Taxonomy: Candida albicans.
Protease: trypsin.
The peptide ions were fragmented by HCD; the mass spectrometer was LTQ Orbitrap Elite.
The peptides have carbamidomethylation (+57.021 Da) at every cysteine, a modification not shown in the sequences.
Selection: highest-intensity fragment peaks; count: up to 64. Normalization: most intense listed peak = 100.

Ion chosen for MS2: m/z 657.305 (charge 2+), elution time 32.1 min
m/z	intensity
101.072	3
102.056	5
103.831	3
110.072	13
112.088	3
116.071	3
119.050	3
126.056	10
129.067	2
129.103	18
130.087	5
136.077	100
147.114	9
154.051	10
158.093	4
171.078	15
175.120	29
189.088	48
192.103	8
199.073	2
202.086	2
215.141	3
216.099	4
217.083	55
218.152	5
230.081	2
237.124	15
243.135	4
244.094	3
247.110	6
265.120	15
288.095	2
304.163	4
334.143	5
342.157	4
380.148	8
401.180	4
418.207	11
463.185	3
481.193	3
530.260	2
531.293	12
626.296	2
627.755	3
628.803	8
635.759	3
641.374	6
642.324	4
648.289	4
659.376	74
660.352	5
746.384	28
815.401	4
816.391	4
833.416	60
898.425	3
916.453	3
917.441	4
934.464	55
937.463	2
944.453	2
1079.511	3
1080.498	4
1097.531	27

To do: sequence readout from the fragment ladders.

The precursor sits at m/z 657.305 with charge 2+, so the neutral mass is 1312.595 Da.

y fragments, read from the C-terminus, starting with one water and one proton (19.018):
y1 175.120: +156.102 = R
y2 304.163: +129.043 = E
y3 418.207: +114.044 = N
y4 531.293: +113.086 = L/I
y6 746.384: +215.091 = a gap consistent with N + T, or Q + S
y7 833.416: +87.032 = S
y8 934.464: +101.048 = T
y9 1097.531: +163.067 = Y
How far from the last y ion to MH+? 216.07 = a gap consistent with D + T, or E + S

We read the b series from the N-terminus, starting from a proton (1.007):
b2 217.083: +216.076 = a gap consistent with D + T, or E + S
b3 380.148: +163.065 = Y
b4 481.193: +101.045 = T

Sequence with mass gaps: [216.076 Da]YTS[215.091 Da]LNER. L = Leu or Ile.

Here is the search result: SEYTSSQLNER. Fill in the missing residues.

216.076: SE, 216.075 by calculation
215.091: SQ, 215.091 by calculation
The peptide's calculated mass is 1312.590 Da.

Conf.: 99%
Peak labels:
immonium Q 101.07
immonium E 102.06
immonium R-NH3 112.09
immonium Y 136.08
y1-NH3 158.09
y1 175.12
a2 189.09
b2-H2O 199.07
internal-SQ 216.10
b2 217.08
internal-YT-CO 237.12
internal-NE 244.09
internal-YT-H2O 247.11
internal-YT 265.12
y2 304.16
b3 380.15
y3-NH3 401.18
y3 418.21
b4-H2O 463.19
b4 481.19
y4 531.29
y5-NH3 642.32
y6 746.38
y7-H2O 815.40
y7-NH3 816.39
y7 833.42
y8-H2O 916.45
y8-NH3 917.44
y8 934.46
y9-H2O 1079.51
y9-NH3 1080.50
y9 1097.53